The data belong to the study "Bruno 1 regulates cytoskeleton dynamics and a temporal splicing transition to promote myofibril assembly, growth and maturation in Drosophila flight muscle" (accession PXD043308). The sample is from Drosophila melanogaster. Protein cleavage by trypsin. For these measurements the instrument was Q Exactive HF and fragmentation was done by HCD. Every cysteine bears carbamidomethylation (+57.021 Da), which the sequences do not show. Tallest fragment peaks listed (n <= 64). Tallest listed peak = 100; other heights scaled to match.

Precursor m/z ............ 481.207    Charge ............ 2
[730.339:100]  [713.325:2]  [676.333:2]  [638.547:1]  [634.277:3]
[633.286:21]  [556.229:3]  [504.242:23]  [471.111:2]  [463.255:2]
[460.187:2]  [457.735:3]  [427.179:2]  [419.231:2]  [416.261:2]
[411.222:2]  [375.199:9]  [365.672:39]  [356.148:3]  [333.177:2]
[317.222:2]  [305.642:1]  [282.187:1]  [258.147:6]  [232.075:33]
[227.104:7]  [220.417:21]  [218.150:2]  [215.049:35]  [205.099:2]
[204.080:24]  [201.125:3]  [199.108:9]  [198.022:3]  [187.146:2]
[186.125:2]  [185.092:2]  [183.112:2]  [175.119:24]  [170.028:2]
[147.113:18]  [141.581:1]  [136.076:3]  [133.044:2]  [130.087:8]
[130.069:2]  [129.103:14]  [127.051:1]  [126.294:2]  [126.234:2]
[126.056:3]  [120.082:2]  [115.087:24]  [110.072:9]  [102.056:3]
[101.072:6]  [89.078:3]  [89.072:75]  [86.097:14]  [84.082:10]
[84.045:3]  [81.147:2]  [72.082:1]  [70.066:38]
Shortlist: {"ACPEEAER": 0.99}
Mods: only the fixed ones
Molecular formula: C37H60N12O16S
Monoisotopic mass: 960.3971 Da
Bonds covered: 5 of 7
Source protein: CCHC-type zinc finger nucleic acid binding protein (CNBP, Q8T8R1)
Protein positions: 69-76
Species: Drosophila melanogaster
Residues whose order the peaks leave open: A1-C2, A6-E7
Peak identities: P immonium 70.066, E-H2O immonium 84.045, E immonium 102.056, C(cam) immonium 133.044, y1+ 175.119, internal PE-CO 199.108, a2+ 204.080, internal PE 227.104, b2+ 232.075, internal PEE 356.148, y6++ 365.672, y3+ 375.199, y4+ 504.242, internal PEEAE 556.229, y5+ 633.286, y6+ 730.339